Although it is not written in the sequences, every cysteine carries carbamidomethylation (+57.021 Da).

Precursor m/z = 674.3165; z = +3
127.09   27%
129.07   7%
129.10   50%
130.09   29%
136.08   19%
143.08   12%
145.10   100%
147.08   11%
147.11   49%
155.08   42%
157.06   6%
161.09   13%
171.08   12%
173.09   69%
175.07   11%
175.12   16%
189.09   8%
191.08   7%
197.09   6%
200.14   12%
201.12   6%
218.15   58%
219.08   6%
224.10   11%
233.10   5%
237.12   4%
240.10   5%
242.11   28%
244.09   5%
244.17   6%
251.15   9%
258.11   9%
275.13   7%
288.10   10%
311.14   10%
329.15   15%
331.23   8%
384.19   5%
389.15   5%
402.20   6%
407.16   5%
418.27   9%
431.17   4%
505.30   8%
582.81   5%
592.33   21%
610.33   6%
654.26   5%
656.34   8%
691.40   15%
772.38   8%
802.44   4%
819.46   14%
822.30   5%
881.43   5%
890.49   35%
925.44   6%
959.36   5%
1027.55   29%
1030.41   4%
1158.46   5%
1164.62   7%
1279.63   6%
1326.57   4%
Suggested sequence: ATSSMTYDHHAQVSSSIAK (prob. 99%)
Modifications: none
Error: -2.1 ppm
Matched intensity: 79%
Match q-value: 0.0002
Neutral mass: 2019.928 Da
Explained peaks: 145.10 [a2], 173.09 [b2], 218.15 [y2], 129.10 [y1-H2O], 147.11 [y1], 155.08 [b2-H2O], 890.49 [y9], 1027.55 [y10], 130.09 [y1-NH3], 242.11 [b3-H2O], 592.33 [y6], 136.08 [imm Y], 329.15 [b4-H2O], 691.40 [y7], 819.46 [y8], 161.09 [int(TS-CO)], 171.08 [int(TS-H2O)], 200.14 [y2-H2O], 175.07 [int(SS)], 147.08 [int(SS-CO)], 418.27 [y4], 331.23 [y3], 189.09 [int(TS)], 772.38 [y14++], 505.30 [y5], 191.08 [int(SM-CO)], 1164.62 [y11], 275.13 [int(HH)], 402.20 [int(QVSS)], 157.06 [int(SS-H2O)], 219.08 [int(SM)], 201.12 [y2-NH3], 1279.63 [y12], 407.16 [int(TSSM)], 233.10 [int(MT)], 881.43 [y16++], 582.81 [y11++], 802.44 [y8-NH3]

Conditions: The digestion used trypsin. Peptides were fragmented with HCD and the spectra were recorded on Q Exactive HF.